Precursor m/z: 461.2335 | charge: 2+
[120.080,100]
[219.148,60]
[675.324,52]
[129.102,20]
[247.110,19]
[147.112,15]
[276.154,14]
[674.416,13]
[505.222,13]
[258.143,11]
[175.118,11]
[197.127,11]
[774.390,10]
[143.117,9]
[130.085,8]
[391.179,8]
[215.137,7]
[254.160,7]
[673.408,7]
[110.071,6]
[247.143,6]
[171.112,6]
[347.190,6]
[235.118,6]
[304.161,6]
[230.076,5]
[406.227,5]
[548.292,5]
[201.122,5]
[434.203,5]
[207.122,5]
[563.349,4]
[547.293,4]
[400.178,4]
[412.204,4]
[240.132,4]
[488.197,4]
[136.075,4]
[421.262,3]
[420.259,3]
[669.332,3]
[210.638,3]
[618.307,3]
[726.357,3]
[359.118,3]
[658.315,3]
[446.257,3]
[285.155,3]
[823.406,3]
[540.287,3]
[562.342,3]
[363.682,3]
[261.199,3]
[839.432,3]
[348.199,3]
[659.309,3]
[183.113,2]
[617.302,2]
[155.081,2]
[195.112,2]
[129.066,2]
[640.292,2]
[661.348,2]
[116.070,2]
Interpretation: FVGINDEK
Assignment confidence: firm, 99%
Alternatives: none
Monoisotopic mass: 920.4603 Da
Precursor error: -8.6 ppm
Cleavages seen: 7 of 7
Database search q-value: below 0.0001
Precursor neutral mass: 920.452 Da
Fragment annotation: {"147.112": "y1", "276.154": "y2", "391.179": "y3", "505.222": "y4", "618.307": "y5", "675.324": "y6", "774.390": "y7", "247.143": "b2", "304.161": "b3", "129.102": "y1-18", "130.085": "y1-17", "258.143": "y2-18", "488.197": "y4-17", "219.148": "a2", "143.117": "internal-GI-28", "171.112": "internal-GI", "230.076": "internal-ND", "285.155": "internal-GIN", "359.118": "internal-NDE", "400.178": "internal-GIND", "120.080": "imm F"}

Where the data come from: Protease: trypsin. Spectra from Orbitrap Exploris 480, fragmentation method HCD.